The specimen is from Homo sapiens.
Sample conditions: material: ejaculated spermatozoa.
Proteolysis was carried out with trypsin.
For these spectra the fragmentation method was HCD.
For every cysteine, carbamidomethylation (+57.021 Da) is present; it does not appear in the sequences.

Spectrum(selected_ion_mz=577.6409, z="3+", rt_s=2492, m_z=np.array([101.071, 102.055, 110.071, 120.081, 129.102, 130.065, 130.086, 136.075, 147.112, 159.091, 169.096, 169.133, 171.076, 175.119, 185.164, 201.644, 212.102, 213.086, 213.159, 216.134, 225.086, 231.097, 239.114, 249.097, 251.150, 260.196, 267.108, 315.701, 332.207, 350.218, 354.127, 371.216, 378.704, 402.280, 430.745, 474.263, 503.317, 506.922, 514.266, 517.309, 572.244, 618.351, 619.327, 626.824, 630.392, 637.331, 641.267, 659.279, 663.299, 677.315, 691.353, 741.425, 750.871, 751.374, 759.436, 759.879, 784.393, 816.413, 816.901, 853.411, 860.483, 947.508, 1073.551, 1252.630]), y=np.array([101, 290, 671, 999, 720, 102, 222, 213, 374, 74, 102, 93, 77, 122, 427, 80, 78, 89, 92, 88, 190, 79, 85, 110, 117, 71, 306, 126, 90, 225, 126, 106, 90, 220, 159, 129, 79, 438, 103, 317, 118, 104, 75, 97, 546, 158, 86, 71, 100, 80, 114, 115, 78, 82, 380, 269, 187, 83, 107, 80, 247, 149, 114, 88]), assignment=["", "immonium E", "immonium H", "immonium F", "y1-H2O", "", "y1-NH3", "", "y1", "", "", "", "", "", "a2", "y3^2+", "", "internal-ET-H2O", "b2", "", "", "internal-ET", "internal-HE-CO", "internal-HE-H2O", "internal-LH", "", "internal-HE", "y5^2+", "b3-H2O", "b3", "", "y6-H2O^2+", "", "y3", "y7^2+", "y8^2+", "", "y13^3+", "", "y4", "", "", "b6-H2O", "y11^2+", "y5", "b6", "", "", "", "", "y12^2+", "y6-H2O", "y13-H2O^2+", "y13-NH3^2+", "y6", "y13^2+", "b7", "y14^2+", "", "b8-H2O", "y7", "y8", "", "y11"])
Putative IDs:
#1 VLHETGFSTELDRVK	0.99
Calculated mass: 1729.8999 Da
Share of listed intensity explained: 79%
Source protein: Hydrocephalus-inducing protein homolog (HYDIN, Q4G0P3)
Species: Homo sapiens
Order not shown by the fragments: T5-G6, R13-V14